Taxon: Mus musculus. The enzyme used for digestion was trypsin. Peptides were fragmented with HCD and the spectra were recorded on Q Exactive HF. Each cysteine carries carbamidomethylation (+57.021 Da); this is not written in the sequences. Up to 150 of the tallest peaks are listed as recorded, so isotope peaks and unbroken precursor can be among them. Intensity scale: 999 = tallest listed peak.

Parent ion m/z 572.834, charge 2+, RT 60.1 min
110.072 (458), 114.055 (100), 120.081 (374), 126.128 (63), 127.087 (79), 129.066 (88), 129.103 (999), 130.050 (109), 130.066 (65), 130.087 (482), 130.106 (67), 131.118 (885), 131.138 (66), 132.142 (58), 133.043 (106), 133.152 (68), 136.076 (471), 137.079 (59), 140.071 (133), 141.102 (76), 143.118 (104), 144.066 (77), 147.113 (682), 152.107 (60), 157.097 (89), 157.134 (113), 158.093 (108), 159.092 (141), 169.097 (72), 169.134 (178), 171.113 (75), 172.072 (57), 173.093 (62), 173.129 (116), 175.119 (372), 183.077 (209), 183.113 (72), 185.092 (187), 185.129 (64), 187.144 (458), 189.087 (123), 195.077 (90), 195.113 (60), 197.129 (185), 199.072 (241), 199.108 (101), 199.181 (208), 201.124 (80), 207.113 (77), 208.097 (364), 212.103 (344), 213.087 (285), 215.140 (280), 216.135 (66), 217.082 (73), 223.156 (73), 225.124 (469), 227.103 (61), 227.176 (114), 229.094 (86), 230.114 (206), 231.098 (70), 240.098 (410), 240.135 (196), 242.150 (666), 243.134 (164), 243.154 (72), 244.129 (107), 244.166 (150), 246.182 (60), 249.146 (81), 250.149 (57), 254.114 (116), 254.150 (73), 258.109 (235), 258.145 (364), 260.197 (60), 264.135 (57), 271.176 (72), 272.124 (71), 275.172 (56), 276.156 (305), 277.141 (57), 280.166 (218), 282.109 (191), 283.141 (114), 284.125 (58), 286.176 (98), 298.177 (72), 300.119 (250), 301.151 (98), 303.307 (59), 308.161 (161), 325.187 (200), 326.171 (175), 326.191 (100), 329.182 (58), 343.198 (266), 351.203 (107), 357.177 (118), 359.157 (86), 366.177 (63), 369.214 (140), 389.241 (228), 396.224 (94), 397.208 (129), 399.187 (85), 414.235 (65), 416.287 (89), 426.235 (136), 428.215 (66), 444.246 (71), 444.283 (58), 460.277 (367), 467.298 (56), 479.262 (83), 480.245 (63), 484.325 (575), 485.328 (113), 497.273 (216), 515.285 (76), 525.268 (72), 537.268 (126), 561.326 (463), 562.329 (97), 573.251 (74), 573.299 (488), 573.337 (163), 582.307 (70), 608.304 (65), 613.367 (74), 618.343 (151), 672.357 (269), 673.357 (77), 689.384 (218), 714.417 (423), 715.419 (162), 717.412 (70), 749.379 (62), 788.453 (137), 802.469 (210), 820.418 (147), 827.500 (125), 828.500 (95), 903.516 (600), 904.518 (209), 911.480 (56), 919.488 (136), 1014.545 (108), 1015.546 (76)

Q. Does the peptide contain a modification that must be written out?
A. No modifications to list.

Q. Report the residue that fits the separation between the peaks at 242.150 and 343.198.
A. Peak-to-peak difference 101.048; matches threonine (T), residue mass 101.048.

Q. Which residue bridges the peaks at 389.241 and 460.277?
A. Taking the difference yields 71.036, in agreement with alanine (A), residue mass 71.037.

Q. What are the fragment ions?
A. 147.11 [y1], 276.16 [y2], 389.24 [y3], 460.28 [y4], 561.33 [y5], 689.38 [y6], 802.47 [y7], 903.52 [y8], 242.15 [b2], 343.20 [b3], 129.10 [y1-H2O], 130.09 [y1-NH3], 258.15 [y2-H2O], 672.36 [y6-NH3], 1014.55 [y9-NH3], 225.12 [b2-NH3], 325.19 [b3-H2O], 326.17 [b3-NH3], 283.14 [QTA-H2O internal], 286.18 [TAL internal], 301.15 [QTA internal], 414.24 [LQTA internal], 444.25 [TLQT internal], 243.15 [b2 isotope], 326.19 [b3-H2O isotope], 562.33 [y5 isotope], 673.36 [y6-NH3 isotope], 904.52 [y8 isotope], 1015.55 [y9-NH3 isotope]

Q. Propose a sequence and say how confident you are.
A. LQTLQTALEK
Posterior probability: 0.99

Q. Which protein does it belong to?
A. Homeobox protein cut-like 1 (Cux1, P53564), residues 197 to 206.

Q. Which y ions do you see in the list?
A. y1, y2, y3, y4, y5, y6, y7 and y8.

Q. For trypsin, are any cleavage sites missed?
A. Missed cleavages: none.

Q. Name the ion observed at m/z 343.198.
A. Identity of m/z 343.198: b3 - the first 3 residues (LQT), charge 1+.